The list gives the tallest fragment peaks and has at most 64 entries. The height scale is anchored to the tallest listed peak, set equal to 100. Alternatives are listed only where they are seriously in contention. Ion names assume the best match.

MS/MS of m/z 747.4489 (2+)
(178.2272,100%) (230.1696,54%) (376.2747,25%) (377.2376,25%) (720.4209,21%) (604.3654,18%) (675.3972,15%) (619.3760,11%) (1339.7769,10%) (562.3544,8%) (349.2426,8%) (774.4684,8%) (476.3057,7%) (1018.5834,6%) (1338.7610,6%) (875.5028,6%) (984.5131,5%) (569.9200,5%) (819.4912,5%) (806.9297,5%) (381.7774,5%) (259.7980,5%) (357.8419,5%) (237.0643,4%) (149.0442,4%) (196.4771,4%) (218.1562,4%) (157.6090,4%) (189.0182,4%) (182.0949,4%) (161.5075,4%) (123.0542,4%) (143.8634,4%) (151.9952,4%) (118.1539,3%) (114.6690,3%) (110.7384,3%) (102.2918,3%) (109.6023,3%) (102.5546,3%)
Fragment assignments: 376.2747 is y1 +K(+229.16), 562.3544 is y2 +W, 619.3760 is y3 +G, 720.4209 is y4 +T, 819.4912 is y5 +V, 1018.5834 is y7 +QA, 377.2376 is b1 +(+229.16)-F, 476.3057 is b2 +V, 604.3654 is b3 +Q, 675.3972 is b4 +A, 774.4684 is b5 +V, 349.2426 is a1, 230.1696 is intact tag
Proposed sequence: (+229.16)-FVQAVTGWK(+229.16)
P(correct): 99%
Formula: C66[13C]8H114N14[15N]2O16 | Calculated monoisotopic mass: 1492.8808 Da | Mass error: +1.7 ppm | Share of listed intensity explained: 50% | Bond coverage: 8 of 8 | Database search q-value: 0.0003 | From protein: Angiotensinogen (Agt, P01015) | Species: Rattus norvegicus

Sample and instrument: The sample derives from Rattus norvegicus. Digestion: trypsin. Tandem mass spectra were obtained on Q Exactive by means of HCD fragmentation.